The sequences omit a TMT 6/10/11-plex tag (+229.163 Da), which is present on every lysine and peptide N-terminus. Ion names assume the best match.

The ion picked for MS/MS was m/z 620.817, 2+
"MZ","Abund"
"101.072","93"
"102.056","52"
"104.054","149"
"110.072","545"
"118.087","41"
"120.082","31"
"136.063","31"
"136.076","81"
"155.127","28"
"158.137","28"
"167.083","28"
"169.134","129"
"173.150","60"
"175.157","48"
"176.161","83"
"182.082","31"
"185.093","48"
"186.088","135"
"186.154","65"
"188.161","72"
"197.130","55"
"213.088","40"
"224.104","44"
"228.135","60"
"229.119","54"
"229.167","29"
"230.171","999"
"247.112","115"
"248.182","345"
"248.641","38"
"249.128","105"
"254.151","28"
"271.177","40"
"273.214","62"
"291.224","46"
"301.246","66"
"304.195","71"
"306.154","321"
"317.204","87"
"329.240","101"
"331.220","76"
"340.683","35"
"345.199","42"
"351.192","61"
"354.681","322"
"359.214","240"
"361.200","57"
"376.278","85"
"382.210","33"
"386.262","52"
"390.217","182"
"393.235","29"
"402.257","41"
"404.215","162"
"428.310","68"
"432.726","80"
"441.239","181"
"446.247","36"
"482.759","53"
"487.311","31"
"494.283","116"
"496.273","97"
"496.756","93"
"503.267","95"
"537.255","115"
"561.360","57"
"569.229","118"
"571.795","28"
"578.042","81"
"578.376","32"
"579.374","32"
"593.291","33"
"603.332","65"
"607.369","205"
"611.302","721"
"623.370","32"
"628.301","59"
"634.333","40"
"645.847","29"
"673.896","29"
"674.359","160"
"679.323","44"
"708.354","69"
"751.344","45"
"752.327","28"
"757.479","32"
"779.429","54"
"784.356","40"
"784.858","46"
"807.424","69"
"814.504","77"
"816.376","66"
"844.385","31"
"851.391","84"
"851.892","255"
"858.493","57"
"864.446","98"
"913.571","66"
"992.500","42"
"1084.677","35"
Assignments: {"intact tag": 230.17, "b3": 611.30, "Imm-H": 110.07, "b4^2+": 354.68, "b1": 359.21, "b5^2+": 404.22, "Imm-M": 104.05, "y2": 249.13, "b6": 864.45, "b2": 496.27, "b7^2+": 496.76, "Imm-Q": 101.07, "b6^2+": 432.73, "a1": 331.22, "b4": 708.35, "b5": 807.42, "a5": 779.43, "Imm-E": 102.06, "b7": 992.50, "y1": 118.09, "b3-H2O": 593.29, "int(PVGQ)": 382.21, "int(PVG)": 254.15}
Likeliest peptide: EHDPVGQMV
P(correct): 99%
Runners-up: nothing close
Mods: only the fixed ones
Chemical formula: C50[13C]4H86N13[15N]O17S
Calculated mass: 1239.6121 Da
Matched intensity: 43%
Bonds covered: 8 of 8
From protein: Exportin-2 (CSE1L, P55060)
Precursor neutral mass: 1239.619 Da
Order taken from the database: none

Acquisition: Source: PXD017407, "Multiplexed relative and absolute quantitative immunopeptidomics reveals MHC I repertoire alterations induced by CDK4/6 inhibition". Species sampled: Homo sapiens. Sample details: strain: SK-MEL-28; material: cultured cells; extract: MHC class I immunoprecipitated peptides. Proteins were proteolysed with trypsin. MS instrument: Q Exactive HF | fragmentation: HCD.